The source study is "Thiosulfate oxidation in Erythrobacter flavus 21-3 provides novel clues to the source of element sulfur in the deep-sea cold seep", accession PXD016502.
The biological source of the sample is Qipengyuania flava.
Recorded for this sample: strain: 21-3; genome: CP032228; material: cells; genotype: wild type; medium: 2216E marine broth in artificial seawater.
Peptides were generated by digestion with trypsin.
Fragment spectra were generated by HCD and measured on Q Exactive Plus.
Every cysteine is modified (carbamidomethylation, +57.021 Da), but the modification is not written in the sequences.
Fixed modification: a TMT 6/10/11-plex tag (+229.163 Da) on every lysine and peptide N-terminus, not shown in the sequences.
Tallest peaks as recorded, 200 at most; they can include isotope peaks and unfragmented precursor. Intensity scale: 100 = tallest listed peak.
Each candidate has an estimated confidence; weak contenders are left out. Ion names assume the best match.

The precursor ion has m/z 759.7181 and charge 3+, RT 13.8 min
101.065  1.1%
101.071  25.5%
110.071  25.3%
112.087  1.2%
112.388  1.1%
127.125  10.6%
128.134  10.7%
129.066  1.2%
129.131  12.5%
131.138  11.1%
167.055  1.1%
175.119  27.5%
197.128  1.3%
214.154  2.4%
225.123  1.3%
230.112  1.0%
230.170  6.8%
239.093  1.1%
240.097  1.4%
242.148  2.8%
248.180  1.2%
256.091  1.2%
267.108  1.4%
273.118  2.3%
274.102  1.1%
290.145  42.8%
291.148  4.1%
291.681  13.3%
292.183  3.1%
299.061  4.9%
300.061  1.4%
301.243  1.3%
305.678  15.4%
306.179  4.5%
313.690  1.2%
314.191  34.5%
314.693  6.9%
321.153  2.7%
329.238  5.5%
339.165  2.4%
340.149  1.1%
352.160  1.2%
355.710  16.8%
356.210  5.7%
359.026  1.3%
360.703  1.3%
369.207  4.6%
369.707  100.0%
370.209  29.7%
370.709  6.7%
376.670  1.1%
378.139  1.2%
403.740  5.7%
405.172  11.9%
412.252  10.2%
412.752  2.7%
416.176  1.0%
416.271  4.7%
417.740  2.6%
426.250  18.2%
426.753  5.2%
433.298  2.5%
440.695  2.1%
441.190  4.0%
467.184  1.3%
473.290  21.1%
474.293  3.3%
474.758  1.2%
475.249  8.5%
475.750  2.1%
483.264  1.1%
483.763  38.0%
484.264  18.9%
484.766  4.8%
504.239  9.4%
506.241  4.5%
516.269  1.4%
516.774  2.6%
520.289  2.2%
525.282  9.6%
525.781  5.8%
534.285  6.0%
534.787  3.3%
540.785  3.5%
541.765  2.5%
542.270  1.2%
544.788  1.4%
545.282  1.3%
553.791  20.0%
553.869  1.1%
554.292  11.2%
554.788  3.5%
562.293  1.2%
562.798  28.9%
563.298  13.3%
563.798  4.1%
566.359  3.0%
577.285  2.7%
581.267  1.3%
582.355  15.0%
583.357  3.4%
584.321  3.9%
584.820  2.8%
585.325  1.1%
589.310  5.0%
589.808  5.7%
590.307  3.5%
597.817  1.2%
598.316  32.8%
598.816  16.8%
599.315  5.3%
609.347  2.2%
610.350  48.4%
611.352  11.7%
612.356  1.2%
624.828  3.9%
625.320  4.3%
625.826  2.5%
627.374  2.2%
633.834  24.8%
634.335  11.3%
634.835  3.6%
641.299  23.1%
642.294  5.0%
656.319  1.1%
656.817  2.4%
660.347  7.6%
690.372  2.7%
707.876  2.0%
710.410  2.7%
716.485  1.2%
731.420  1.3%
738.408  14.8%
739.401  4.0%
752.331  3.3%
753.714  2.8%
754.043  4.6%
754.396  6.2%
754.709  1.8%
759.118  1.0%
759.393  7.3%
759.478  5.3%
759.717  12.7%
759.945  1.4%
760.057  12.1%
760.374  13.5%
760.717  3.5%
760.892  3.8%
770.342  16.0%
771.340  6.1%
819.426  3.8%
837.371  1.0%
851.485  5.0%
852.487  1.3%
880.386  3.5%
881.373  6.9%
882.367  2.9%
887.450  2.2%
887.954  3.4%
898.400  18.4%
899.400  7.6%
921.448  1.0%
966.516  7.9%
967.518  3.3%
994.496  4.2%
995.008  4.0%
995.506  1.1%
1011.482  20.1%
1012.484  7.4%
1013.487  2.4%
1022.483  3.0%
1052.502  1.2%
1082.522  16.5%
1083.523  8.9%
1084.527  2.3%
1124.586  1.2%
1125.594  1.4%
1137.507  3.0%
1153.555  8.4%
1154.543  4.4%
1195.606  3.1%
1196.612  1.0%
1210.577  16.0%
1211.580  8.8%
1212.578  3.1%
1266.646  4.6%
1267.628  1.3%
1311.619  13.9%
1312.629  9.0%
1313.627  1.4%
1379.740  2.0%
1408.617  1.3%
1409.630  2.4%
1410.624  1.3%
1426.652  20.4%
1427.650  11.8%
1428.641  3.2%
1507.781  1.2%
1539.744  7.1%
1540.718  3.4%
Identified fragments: 175.119 y1, 290.145 y2, 405.172 y3, 504.239 y4, 641.299 y5, 321.153 y5²⁺, 770.342 y6, 898.400 y7, 1011.482 y8, 506.241 y8²⁺, 1082.522 y9, 541.765 y9²⁺, 1153.555 y10, 577.285 y10²⁺, 1210.577 y11, 1311.619 y12, 656.319 y12²⁺, 1426.652 y13, 1539.744 y14, 329.238 b1, 416.271 b2, 473.290 b3, 610.350 b4, 305.678 b4²⁺, 738.408 b5, 369.707 b5²⁺, 851.485 b6, 426.250 b6²⁺, 966.516 b7, 483.763 b7²⁺, 534.285 b8²⁺, 1124.586 b9, 562.798 b9²⁺, 598.316 b10²⁺, 1266.646 b11, 633.834 b11²⁺, 1379.740 b12, 690.372 b12²⁺, 754.396 b13²⁺, 887.450 b15²⁺, 994.496 b17²⁺, 273.118 y2-NH3, 752.331 y6-H2O, 376.670 y6-H2O²⁺, 880.386 y7-H2O, 881.373 y7-NH3, 440.695 y7-H2O²⁺, 441.190 y7-NH3²⁺, 1409.630 y13-NH3, 360.703 b5-H2O²⁺, 417.740 b6-NH3²⁺, 474.758 b7-H2O²⁺, 475.249 b7-NH3²⁺, 525.282 b8-H2O²⁺, 553.791 b9-H2O²⁺, 589.310 b10-H2O²⁺, 589.808 b10-NH3²⁺, 624.828 b11-H2O²⁺, 625.320 b11-NH3²⁺, 301.243 a1, 582.355 a4, 710.410 a5, 753.714 precursor-H2O³⁺, 754.043 precursor-NH3³⁺, 759.717 precursor³⁺, 129.066 int GA, 214.154 int QI-CO, 230.112 int TGA, 242.148 int QI, 256.091 int DTG-H2O, 267.108 int EH, 274.102 int DTG, 352.160 int HVD, 467.184 int HVDD, 101.071 Imm-Q, 110.071 Imm-H, 112.087 Imm-R-NH3, 230.170 cleaved tag, 127.125 reporter, 128.134 reporter, 129.131 reporter, 131.138 reporter, 291.148 y2 13C, 306.179 b4²⁺ 13C, 370.209 b5²⁺ 13C, 370.709 b5²⁺ 13C2, 426.753 b6²⁺ 13C, 474.293 b3 13C, 475.750 b7-NH3²⁺ 13C, 484.264 b7²⁺ 13C, 484.766 b7²⁺ 13C2, 525.781 b8-H2O²⁺ 13C, 534.787 b8²⁺ 13C, 542.270 y9²⁺ 13C, 554.292 b9-H2O²⁺ 13C, 563.298 b9²⁺ 13C, 563.798 b9²⁺ 13C2, 583.357 a4 13C, 590.307 b10-NH3²⁺ 13C, 598.816 b10²⁺ 13C, 599.315 b10²⁺ 13C2, 611.352 b4 13C, 612.356 b4 13C2, 625.826 b11-NH3²⁺ 13C, 634.335 b11²⁺ 13C, 634.835 b11²⁺ 13C2, 760.057 precursor³⁺ 13C, 771.340 y6 13C, 852.487 b6 13C, 887.954 b15²⁺ 13C, 899.400 y7 13C, 967.518 b7 13C, 1012.484 y8 13C, 1013.487 y8 13C2, 1083.523 y9 13C, 1084.527 y9 13C2, 1125.594 b9 13C, 1211.580 y11 13C, 1212.578 y11 13C2, 1312.629 y12 13C, 1313.627 y12 13C2, 1410.624 y13-NH3 13C, 1427.650 y13 13C
Peptide: VSGHQIDTGAALQEHVDDR
Confidence in the match: confident
PTMs: only the fixed ones | Calculated monoisotopic mass: 2276.1348 Da | Precursor error: -1.0 ppm | Intensity explained: 81% | Bonds covered: 18 of 18 | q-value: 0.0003 | Neutral mass: 2276.132 Da